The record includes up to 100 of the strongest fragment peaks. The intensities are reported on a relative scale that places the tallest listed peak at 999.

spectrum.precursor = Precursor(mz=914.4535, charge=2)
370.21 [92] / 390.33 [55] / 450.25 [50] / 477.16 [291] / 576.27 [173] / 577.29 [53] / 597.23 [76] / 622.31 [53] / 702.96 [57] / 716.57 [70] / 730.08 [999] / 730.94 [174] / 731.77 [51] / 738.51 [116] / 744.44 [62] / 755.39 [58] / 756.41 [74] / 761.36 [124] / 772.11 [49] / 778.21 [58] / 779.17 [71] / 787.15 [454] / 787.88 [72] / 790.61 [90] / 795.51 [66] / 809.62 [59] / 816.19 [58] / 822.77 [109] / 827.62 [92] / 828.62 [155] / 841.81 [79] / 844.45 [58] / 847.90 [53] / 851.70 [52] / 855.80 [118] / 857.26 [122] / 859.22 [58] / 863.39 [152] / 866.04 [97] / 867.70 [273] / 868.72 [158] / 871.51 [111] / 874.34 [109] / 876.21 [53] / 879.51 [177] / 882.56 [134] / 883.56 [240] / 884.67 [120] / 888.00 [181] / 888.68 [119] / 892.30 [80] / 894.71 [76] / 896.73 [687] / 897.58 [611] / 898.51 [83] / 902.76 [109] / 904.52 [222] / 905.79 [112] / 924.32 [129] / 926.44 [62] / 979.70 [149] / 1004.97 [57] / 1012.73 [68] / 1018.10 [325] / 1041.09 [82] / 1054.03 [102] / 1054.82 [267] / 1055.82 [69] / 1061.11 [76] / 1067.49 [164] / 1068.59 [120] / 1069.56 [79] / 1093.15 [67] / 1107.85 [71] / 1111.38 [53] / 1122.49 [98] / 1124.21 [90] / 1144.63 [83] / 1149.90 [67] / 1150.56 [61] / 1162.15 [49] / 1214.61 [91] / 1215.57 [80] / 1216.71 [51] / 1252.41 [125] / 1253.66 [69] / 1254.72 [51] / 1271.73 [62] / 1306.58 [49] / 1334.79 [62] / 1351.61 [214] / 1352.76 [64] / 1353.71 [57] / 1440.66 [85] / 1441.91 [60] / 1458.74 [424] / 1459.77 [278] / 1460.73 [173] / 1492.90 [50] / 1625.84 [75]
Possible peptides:
  ALANPM(+15.99)FYNTLVSADGK	confident
Modified residues: oxidation on M6; Precursor mass error: +2.8 ppm; Backbone bonds with an ion: 7 of 16; Stretches of unproven order: A1-A3, P5-M6, N9-L11, S13-K17
Assigned peaks:
y5: 477.16
y6 +V: 576.27
y9 +NTL: 904.52
y10 +Y: 1067.49
y11 +F: 1214.61
y13 +PM(+15.99): 1458.74
y13++: 730.08
y14++ +N: 787.15
b4: 370.21
b7 +PM(+15.99)F: 761.36
b8 +Y: 924.32
b11 +NTL: 1252.41
b12 +V: 1351.61
y13-H2O: 1440.66
b5-NH3: 450.25
b6-NH3: 597.23
b7-NH3: 744.44
b10-NH3: 1122.49
y6 M+1: 577.29
y10 M+1: 1068.59
y11 M+1: 1215.57
b12 M+1: 1352.76
y13 M+1: 1459.77

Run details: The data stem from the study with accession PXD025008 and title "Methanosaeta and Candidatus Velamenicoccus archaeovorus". Sample conditions: run type: fraction series; organism: Methanosaeta and Candidatus Velamenicoccus archaeovorus (enrichment culture); material: cells; medium: methanogenic medium with limonene as carbon source; fraction: gel slice 01. Enzyme used for proteolysis: trypsin. Spectra from LTQ Orbitrap Velos, fragmentation method CID. MS2 resolution: low (0.5 m/z tolerance).